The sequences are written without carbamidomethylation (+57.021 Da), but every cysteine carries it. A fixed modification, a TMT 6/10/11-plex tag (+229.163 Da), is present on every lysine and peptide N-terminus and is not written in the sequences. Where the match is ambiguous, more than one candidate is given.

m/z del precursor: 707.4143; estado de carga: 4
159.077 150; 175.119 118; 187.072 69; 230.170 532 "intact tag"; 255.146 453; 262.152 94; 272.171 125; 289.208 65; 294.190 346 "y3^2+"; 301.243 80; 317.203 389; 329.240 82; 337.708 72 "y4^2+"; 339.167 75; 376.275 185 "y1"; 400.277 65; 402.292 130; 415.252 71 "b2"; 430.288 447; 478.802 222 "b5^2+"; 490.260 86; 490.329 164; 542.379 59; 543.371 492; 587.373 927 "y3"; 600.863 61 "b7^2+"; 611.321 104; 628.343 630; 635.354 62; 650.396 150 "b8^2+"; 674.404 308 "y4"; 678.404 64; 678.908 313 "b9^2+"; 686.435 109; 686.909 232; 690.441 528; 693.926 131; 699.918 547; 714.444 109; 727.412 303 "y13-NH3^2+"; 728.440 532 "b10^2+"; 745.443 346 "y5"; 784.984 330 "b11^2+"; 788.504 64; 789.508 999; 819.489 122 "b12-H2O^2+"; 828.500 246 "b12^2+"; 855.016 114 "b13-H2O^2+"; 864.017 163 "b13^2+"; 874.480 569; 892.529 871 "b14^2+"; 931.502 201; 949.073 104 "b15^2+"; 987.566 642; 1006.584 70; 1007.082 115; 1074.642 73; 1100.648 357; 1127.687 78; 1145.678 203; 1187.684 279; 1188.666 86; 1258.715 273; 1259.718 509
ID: GQPSKPFVGVLSAGINAASPNK
Confidence: probable
Alternatives: none
Formula: C119[13C]12H215N30[15N]3O35; Calculated monoisotopic mass: 2825.6372 Da; Error: -3.2 ppm; From protein: Maltose/maltodextrin-binding periplasmic protein (malE, P0AEX9); Residues: 278-299; Measured neutral mass: 2825.628 Da

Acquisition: The biological material was derived from Rattus norvegicus. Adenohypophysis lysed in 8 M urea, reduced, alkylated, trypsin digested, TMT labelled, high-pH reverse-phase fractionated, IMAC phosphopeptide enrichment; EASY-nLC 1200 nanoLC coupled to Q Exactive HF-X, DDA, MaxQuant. Proteins were digested with trypsin. Peptide fragmentation: HCD.